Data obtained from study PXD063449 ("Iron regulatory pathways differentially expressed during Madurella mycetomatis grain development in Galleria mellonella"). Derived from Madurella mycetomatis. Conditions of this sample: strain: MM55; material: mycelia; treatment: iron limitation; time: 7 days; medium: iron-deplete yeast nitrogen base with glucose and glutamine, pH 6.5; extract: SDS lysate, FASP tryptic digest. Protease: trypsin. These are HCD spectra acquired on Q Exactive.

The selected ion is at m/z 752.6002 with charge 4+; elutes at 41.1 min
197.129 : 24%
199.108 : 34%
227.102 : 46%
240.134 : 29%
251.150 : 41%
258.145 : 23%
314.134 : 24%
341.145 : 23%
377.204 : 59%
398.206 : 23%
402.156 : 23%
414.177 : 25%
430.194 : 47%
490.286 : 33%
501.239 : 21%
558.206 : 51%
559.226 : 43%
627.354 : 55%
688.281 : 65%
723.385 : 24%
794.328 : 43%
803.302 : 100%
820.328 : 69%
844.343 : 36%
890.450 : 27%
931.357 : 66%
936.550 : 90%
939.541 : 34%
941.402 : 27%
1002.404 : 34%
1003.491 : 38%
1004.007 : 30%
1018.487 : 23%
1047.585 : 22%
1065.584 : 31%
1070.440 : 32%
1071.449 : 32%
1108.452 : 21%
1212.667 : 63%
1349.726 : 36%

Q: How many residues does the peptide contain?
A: 26 residues in total.

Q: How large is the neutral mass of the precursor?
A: Result 3006.372 Da; calc: (m/z − 1.00728) × 4.

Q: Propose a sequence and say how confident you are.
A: KEGDEEDQAPESEDVHFEPVIHLTEK
Reliability: firm
Competing matches: -

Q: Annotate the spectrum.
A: int(PV) = 197.129 | int(PE-CO) = 199.108 | int(PE) = 227.102 | b2-H2O = 240.134 | int(IH) = 251.150 | b2 = 258.145 | int(PES) = 314.134 | y3 = 377.204 | b7++ = 402.156 | int(HFE) = 414.177 | b4 = 430.194 | y4 = 490.286 | int(PESED) = 558.206 | y5 = 627.354 | b6 = 688.281 | b7 = 803.302 | y15++ = 890.450 | b8 = 931.357 | y8 = 936.550 | b9 = 1002.404 | y17++ = 1003.491 | y9-H2O = 1047.585 | y9 = 1065.584 | y10 = 1212.667 | y11 = 1349.726